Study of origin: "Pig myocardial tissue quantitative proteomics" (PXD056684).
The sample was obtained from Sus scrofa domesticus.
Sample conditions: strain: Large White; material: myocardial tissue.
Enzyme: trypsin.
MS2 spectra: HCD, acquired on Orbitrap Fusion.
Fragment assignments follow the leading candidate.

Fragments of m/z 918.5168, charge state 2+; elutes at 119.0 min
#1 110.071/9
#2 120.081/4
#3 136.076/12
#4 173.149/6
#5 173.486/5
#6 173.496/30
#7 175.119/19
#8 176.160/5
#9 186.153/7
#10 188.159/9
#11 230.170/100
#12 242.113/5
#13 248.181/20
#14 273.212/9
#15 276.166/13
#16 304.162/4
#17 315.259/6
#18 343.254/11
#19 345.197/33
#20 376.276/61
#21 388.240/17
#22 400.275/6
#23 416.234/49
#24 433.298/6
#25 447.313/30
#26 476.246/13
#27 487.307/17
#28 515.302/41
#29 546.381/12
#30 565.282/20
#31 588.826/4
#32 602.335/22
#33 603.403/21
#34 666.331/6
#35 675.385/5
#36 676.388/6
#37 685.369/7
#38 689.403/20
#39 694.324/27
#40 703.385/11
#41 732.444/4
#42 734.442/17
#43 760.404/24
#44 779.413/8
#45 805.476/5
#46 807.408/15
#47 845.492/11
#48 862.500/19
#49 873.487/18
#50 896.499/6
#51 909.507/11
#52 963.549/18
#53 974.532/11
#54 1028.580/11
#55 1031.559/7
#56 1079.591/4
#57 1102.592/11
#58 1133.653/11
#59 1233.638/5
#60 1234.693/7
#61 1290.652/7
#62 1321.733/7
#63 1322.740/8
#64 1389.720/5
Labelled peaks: cleaved tag (230.170) | y1 (376.276) | b2 (416.234) | b3 (515.302) | b1 (345.197) | y2 (447.313) | b6 (760.404) | b4 (602.335) | y4 (603.403) | y7 (862.500) | b7 (873.487) | y8 (963.549) | y5 (734.442) | a3 (487.307) | a2 (388.240) | y3 (546.381) | b8 (974.532) | parent-H2O^2 (909.507) | b10 (1102.592) | b5 (703.385) | y10 (1133.653) | a7 (845.492) | y12+i (1322.740) | y12 (1321.733) | y11 (1234.693) | b5-H2O (685.369) | b9 (1031.559) | b12 (1290.652) | y6 (805.476) | b11 (1233.638) | b13 (1389.720) | a5 (675.385)
Candidate peptides:
1. [TMT6plex]-DAVSTGLTGAMGVAK[TMT6plex], 0.99
Modifications: a TMT 6/10/11-plex tag on the N-terminus and a TMT 6/10/11-plex tag on K15
Formula: C73[13C]8H140N18[15N]2O25S
Monoisotopic mass: 1835.0228 Da
Matched intensity: 65%
Bonds covered: 14 of 14
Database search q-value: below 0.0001
Measured neutral mass: 1835.019 Da
Probably mixed in: [TMT6plex]-GYDEIPLEPTDK[TMT6plex] [z=2] - b3 (565.282) | y4 (689.403) | b4 (694.324) | b5 (807.408) | y7 (1028.580)